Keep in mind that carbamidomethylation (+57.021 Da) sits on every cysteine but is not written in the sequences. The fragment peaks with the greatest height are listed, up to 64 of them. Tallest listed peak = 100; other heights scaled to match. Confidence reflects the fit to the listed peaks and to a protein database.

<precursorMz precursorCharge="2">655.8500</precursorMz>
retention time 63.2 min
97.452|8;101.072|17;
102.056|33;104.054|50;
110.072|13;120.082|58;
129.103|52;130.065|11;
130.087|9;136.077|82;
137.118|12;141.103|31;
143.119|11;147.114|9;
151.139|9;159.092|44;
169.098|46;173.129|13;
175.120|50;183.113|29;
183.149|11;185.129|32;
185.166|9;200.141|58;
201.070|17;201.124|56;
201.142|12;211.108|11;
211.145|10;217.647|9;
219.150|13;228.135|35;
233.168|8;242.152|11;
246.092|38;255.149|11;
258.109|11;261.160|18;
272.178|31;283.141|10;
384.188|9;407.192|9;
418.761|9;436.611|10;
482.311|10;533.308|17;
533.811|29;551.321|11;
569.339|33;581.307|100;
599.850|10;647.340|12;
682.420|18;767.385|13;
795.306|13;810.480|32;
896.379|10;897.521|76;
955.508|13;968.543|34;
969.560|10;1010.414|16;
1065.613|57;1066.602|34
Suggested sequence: MNPASGALSPLPR - 99%
PTMs: none | Molecular formula: C56H95N17O17S | Calculated monoisotopic mass: 1309.6813 Da | Error: +3.2 ppm | Cleavages seen: 8 of 12 | Neutral mass: 1309.685 Da | Order not fixed by the main ion series: M1-N2, G6-A7, P10-P12
Identified fragments:
y1	175.12
y4	482.31
y5	569.34
y6	682.42
y8	810.48
y9	897.52
y10	968.54
y11	1065.61
y11^2+	533.31
b2	246.09
y2-NH3	255.15
y5-H2O	551.32
parent-NH3^2+	647.34
GAL internal	242.15
NPA internal	283.14
PASGA internal	384.19
imm(M)	104.05

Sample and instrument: Material from Homo sapiens was analysed. Conditions of this sample: material: cultured cells; fraction: HILIC fraction 08. Cleaved with trypsin. The experiment used HCD for fragmentation.